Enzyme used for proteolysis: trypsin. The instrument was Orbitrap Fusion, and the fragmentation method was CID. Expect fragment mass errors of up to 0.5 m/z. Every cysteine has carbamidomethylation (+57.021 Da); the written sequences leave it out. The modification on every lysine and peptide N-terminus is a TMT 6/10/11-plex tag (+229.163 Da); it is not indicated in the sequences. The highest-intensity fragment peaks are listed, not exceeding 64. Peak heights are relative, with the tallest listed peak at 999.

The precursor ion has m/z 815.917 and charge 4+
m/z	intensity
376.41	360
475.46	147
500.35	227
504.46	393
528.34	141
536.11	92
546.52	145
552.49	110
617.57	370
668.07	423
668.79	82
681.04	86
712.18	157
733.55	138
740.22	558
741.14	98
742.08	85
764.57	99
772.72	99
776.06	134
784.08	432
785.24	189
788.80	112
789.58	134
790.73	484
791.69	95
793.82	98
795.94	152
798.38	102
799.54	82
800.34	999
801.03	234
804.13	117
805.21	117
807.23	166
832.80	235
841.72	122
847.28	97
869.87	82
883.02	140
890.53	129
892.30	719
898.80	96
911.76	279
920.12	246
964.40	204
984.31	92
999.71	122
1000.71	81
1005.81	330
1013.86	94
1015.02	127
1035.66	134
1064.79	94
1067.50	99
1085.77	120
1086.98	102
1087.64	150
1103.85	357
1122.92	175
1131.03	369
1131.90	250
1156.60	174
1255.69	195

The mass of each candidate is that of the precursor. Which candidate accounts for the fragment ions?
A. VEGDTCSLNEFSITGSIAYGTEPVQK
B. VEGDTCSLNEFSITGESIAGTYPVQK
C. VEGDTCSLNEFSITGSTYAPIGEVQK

Option C: VEGDTCSLNEFSITGSTYAPIGEVQK. Ion types: b and y; matched: 9 for A, 9 for B and 14 for C.

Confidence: 99%
Peak labels: 376.41: y(1) | 500.35: y(7)^2 | 504.46: y(2) | 617.57: y(9)^2 | 668.07: y(10)^2 or b(10)^2 | 740.22: y(12)^2 | 789.58: y(5) | 790.73: y(13)^2 | 841.72: b(13)^2 | 847.28: y(14)^2 | 883.02: b(14)-H2O^2 | 890.53: y(15)^2 | 892.30: b(14)^2 | 964.40: y(16)^2 or b(16)^2 | 999.71: y(7) | 1000.71: y(7) iso1 | 1005.81: b(17)-H2O^2 | 1085.77: y(18)^2